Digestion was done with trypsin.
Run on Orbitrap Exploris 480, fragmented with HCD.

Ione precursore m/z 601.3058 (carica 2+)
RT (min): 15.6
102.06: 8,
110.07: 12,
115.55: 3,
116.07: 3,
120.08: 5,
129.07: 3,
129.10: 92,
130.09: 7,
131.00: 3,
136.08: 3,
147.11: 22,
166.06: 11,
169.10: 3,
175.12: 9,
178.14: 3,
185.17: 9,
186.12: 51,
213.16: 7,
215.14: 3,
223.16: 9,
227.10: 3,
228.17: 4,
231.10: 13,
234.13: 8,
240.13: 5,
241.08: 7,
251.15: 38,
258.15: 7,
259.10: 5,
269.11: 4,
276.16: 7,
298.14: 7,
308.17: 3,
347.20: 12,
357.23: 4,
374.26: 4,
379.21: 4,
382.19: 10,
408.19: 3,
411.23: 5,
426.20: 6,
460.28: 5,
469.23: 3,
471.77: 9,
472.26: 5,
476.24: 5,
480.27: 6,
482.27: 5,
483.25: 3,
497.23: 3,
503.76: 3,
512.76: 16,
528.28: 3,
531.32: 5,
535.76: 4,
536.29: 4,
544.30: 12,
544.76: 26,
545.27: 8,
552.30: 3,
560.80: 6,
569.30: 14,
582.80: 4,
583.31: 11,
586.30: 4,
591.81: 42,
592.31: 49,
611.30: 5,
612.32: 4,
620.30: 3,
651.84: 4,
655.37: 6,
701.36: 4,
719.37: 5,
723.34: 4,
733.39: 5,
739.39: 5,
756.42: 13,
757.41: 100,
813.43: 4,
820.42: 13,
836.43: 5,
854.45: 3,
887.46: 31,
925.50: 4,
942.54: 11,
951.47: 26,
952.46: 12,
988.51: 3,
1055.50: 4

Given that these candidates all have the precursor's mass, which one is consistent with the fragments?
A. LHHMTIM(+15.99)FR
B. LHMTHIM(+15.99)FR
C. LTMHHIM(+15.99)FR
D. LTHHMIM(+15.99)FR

B, LHMTHIM(+15.99)FR.

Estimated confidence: 99%
Ion assignments: 592.31 = p-H2O²⁺ | 251.15 = b2 | 887.46 = y7-CH4SO | 951.47 = y7 | 544.76 = y8²⁺ | 512.76 = y8-CH4SO²⁺ | 569.30 = p-CH4SO²⁺ | 756.42 = y6-CH4SO | 820.42 = y6 | 110.07 = immonium H | 382.19 = b3 | 223.16 = a2 | 175.12 = y1 | 655.37 = y5-CH4SO | 476.24 = y7²⁺ | 120.08 = immonium F | 719.37 = y5 | 733.39 = b6 | 535.76 = y8-H2O²⁺ | 620.30 = b5 | 469.23 = y3